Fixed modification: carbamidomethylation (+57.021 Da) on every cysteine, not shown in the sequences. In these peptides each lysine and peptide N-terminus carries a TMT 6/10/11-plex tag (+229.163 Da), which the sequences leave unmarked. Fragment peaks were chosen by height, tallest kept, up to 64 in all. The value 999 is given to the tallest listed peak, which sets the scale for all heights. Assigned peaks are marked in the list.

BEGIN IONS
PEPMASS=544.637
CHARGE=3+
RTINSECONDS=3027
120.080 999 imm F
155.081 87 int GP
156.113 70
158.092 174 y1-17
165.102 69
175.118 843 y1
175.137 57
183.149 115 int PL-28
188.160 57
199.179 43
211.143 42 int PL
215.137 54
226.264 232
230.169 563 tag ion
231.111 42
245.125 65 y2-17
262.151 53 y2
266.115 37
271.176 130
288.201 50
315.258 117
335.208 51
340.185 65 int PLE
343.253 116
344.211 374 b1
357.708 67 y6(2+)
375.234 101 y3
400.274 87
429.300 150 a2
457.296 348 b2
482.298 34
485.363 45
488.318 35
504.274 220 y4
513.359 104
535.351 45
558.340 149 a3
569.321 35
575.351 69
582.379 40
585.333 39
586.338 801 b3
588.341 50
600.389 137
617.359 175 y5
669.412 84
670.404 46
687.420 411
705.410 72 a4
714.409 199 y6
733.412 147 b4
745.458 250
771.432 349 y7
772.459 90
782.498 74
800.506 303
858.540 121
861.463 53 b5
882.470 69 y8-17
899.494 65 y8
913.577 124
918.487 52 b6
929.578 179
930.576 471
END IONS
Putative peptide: NLEFQGPLEISR, 0.99
Formula: C70[13C]4H119N18[15N]O22 | Share of listed intensity explained: 62% | Bond coverage: 11 of 11 | Precursor neutral mass: 1630.889 Da

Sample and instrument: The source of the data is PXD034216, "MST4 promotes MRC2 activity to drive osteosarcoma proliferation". The sample originates from Homo sapiens. Sample details: strain: SaOS-2; material: osteosarcoma cells; tmt mix: MST4 overexpression and empty vector control, three replicates each. Digest: trypsin. Measured on Orbitrap Fusion (HCD).